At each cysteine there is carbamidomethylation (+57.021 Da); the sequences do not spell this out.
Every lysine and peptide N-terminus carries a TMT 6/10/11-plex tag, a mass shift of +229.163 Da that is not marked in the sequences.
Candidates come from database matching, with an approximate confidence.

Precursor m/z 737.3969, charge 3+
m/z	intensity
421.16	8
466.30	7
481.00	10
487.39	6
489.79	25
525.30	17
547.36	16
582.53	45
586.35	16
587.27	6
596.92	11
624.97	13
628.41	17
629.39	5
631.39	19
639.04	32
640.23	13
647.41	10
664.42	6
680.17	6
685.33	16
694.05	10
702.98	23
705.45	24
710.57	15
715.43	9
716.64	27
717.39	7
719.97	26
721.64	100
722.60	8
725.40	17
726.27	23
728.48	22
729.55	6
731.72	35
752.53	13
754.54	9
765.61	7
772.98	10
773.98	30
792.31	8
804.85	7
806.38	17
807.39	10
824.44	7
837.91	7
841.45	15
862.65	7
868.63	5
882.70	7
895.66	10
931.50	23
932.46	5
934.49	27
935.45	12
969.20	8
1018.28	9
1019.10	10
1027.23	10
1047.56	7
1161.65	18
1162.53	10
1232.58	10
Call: GSLVPASHANLQAAQDFVR
Reliability: 99%
Not ruled out: nothing close
Modified residues: only the fixed ones
Formula: C94[13C]4H157N28[15N]O29
Calculated monoisotopic mass: 2209.1807 Da
Explained intensity: 49%
Bonds covered: 13 of 18
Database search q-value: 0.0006
Source protein: Inter-alpha-trypsin inhibitor heavy chain H1 (Itih1, B2RYM3)
Taxon: Rattus norvegicus
Precursor neutral mass: 2209.169 Da
Fragment annotation: 582.53 b10++ | 731.72 parent-H2O+++ | 639.04 b11++ | 773.98 b14++ | 934.49 y8 | 719.97 y13-H2O++ | 489.79 b8++ | 702.98 b12++ | 1161.65 y10 | 806.38 y7 | 525.30 b9++ | 586.35 b4 | 685.33 y12++ | 841.45 b7 | 935.45 y8 isotope | 1232.58 y11 | 807.39 y7 isotope | 694.05 b12-H2O++ | 895.66 b16++ | 1162.53 y10 isotope | 754.54 b6 | 421.16 y3 | 969.20 b17++ | 862.65 y16++ | 717.39 y6-H2O | 837.91 b15++ | 1047.56 y9 | 664.42 y5 | 587.27 b4 isotope | 487.39 b3

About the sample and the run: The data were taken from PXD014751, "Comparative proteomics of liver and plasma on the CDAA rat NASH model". The sample was taken from Rattus norvegicus. Experimental condition: strain: Han Wistar (RjHan:WI); time: 12 weeks on diet; diet: CDAA and CSAA animals mixed in one TMT plex. Peptides were produced with trypsin as the protease. Run on Orbitrap Fusion Lumos, fragmented with CID. Low-resolution MS/MS; allow 0.5 m/z on fragment masses.